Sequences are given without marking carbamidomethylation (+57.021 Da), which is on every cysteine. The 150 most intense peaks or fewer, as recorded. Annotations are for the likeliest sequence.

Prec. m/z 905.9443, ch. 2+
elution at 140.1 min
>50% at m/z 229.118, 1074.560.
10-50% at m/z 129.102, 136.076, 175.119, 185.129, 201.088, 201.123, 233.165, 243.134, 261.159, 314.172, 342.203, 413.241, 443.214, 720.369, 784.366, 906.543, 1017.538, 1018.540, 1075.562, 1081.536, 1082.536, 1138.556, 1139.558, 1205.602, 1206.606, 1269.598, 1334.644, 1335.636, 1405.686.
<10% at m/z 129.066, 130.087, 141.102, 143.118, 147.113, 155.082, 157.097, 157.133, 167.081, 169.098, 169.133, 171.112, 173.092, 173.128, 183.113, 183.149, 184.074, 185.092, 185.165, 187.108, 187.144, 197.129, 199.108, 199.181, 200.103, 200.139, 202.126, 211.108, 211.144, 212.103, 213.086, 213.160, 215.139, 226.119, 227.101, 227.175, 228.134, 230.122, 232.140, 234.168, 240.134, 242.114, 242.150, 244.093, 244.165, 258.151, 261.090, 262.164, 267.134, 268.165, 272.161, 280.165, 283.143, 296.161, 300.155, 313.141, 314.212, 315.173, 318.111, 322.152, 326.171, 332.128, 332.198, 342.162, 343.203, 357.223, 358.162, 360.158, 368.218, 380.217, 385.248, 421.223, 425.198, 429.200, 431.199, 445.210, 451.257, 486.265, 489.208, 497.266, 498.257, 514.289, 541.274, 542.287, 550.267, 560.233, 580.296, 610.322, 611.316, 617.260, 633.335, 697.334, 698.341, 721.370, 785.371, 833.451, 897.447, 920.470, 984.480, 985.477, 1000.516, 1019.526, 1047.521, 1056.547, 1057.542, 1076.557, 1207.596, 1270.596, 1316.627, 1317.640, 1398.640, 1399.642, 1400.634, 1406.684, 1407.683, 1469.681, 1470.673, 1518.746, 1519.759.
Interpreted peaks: 175.119 [y(1)], 201.123 [a(2)], 202.126 [a(2) isotope], 211.108 [b(2)-H2O], 229.118 [b(2)], 230.122 [b(2) isotope], 242.114 [int. GPS], 296.161 [int. ELA-H2O], 314.172 [int. ELA], 314.212 [a(3)], 315.173 [int. ELA isotope], 318.111 [int. EMG], 322.152 [y(2)], 332.128 [int. AEM], 342.203 [b(3)], 343.203 [b(3) isotope], 357.223 [y(3)-CH4SO], 413.241 [b(4)], 421.223 [y(3)], 443.214 [int. ELAE], 445.210 [int. LAEM], 486.265 [y(4)-CH4SO], 514.289 [a(5)], 541.274 [y(9)++], 542.287 [b(5)], 550.267 [y(4)], 633.335 [y(5)-CH4SO], 697.334 [y(5)], 698.341 [y(5) isotope], 720.369 [y(6)-CH4SO], 721.370 [y(6)-CH4SO isotope], 784.366 [y(6)], 785.371 [y(6) isotope], 833.451 [y(7)-CH4SO], 897.447 [y(7)], 984.480 [y(8)], 985.477 [y(8) isotope], 1017.538 [y(9)-CH4SO], 1018.540 [y(9)-CH4SO isotope], 1074.560 [y(10)-CH4SO], 1075.562 [y(10)-CH4SO isotope], 1076.557 [y(10)-CH4SO 2nd isotope], 1081.536 [y(9)], 1082.536 [y(9) isotope], 1138.556 [y(10)], 1139.558 [y(10) isotope], 1205.602 [y(11)-CH4SO], 1206.606 [y(11)-CH4SO isotope], 1269.598 [y(11)], 1270.596 [y(11) isotope], 1334.644 [y(12)-CH4SO], 1335.636 [y(12)-CH4SO isotope], 1398.640 [y(12)], 1399.642 [y(12) isotope], 1400.634 [y(12) 2nd isotope], 1405.686 [y(13)-CH4SO], 1406.684 [y(13)-CH4SO isotope], 1407.683 [y(13)-CH4SO 2nd isotope], 1469.681 [y(13)], 1470.673 [y(13) isotope]
ID: VELAEMGPSISFEVM[Oxidation]R
Estimated probability: 99%
Calculated mass: 1809.8641 Da | Precursor error: +5.5 ppm | Source protein: Ribosome production factor 2 homolog (Y54E10A.10, Q9N3F0) | Position in protein: 210-225 | Neutral mass: 1809.874 Da | Order not shown by the fragments: V1-E2

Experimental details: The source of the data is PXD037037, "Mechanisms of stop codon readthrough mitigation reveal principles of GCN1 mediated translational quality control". Species in the dataset: Caenorhabditis elegans and Homo sapiens. The digestion used trypsin. Instrument: Q Exactive HF; fragmentation: HCD.